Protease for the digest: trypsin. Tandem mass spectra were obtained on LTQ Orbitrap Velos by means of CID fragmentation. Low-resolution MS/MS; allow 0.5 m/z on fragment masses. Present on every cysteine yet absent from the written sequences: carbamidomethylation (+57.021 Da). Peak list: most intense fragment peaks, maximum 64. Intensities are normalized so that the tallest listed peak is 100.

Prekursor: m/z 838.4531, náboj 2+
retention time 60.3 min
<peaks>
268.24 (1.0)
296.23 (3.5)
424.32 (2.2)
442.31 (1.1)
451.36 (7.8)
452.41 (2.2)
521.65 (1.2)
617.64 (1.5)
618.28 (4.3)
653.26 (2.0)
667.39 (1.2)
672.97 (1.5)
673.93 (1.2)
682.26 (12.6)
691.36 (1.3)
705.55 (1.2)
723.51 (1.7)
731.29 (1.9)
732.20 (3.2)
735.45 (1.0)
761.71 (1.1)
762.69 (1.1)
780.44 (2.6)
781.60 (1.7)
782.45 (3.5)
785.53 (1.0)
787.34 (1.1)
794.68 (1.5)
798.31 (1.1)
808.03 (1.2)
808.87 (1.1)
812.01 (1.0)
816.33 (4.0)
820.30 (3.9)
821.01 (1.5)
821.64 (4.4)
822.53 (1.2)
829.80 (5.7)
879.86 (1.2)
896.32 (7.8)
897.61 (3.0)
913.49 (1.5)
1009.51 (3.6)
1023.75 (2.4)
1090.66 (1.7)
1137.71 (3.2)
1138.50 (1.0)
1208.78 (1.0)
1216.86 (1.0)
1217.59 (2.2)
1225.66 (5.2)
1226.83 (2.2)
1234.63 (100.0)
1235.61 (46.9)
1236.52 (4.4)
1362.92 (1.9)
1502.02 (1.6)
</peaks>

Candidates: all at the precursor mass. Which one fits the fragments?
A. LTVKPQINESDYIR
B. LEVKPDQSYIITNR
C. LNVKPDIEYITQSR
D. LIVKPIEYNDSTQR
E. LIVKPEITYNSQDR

Pick A, LTVKPQINESDYIR. A count of matched b and y ions gives 17 for A, 5 for B, 6 for C, 3 for D and 4 for E.

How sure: secure
Peak annotations:
ion	m/z
y3	451.36
y6	782.45
y7	896.32
y8	1009.51
y9	1137.71
y10	1234.63
y11++	682.26
b7	780.44
b9	1023.75
b11	1225.66
y10-NH3	1217.59
b3-H2O	296.23
b4-H2O	424.32
y3 M+1	452.41
b7 M+1	781.60
b11 M+1	1226.83
y10 M+1	1235.61